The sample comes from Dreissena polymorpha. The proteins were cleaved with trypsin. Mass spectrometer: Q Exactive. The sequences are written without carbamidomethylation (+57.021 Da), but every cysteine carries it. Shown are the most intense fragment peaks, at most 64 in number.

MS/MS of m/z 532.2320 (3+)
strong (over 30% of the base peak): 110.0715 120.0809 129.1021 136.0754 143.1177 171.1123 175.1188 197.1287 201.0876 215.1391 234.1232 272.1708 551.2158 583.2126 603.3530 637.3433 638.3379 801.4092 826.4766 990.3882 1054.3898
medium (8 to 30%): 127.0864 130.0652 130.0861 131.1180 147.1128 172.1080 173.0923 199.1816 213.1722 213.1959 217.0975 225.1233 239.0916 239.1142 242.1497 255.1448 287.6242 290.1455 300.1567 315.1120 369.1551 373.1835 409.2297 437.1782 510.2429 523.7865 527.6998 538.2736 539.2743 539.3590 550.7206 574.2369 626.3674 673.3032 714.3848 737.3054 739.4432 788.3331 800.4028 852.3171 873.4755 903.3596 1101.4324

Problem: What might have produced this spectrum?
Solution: VAELQSDDYHM(+15.99)DR 99%

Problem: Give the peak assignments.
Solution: y1 (175.1188), y2 (290.1455), y3 (437.1782), y4 (574.2369), y4^2+ (287.6242), y5 (737.3054), y5^2+ (369.1551), y6 (852.3171), y8 (1054.3898), y8^2+ (527.6998), b2 (171.1123), b3 (300.1567), y3-CH4SO (373.1835), y4-CH4SO (510.2429), y5-CH4SO (673.3032), y6-CH4SO (788.3331), y7-CH4SO (903.3596), y8-CH4SO (990.3882), y9-NH3^2+ (583.2126), a2 (143.1177), immonium H (110.0715), immonium Y (136.0754)

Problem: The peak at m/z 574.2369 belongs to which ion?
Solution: m/z: 574.2369 | Ion: y4 | Description: the last 4 residues (HMDR), charge 1+

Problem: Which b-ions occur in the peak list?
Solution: b2 and b3.

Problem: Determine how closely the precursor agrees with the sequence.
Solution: Calc. m/z 532.2316, error +0.8 ppm.

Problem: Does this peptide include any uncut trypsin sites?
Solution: Missed cleavages: none.